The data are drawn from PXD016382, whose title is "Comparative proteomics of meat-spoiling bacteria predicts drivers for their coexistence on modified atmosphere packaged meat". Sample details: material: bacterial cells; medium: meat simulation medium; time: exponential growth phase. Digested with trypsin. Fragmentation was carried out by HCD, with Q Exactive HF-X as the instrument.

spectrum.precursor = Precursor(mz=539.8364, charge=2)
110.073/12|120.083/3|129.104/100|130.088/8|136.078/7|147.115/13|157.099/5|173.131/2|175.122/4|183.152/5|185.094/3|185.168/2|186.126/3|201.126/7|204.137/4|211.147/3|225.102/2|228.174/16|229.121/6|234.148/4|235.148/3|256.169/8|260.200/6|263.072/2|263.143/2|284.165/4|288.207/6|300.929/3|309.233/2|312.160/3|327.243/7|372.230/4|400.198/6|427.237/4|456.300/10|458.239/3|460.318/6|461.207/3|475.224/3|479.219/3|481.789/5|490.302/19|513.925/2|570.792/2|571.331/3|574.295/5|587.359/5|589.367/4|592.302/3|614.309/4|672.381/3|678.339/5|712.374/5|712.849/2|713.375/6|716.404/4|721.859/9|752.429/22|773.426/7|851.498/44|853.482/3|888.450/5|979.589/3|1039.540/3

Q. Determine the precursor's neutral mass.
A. 1077.658 Da, calculated as (m/z − 1.00728) × 2.

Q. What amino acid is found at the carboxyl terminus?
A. Lysine, i.e. K.

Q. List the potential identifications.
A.
1) VKVYESIIK (0.99)

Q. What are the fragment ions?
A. 129.104: y1-H2O, 851.498: y7, 752.429: y6, 228.174: b2, 147.115: y1, 130.088: y1-NH3, 136.078: imm(Y), 327.243: b3, 260.200: y2, 460.318: y4, 481.789: y8-NH3++, 589.367: y5, 979.589: y8, 479.219: int VYES, 211.147: b2-NH3, 309.233: b3-H2O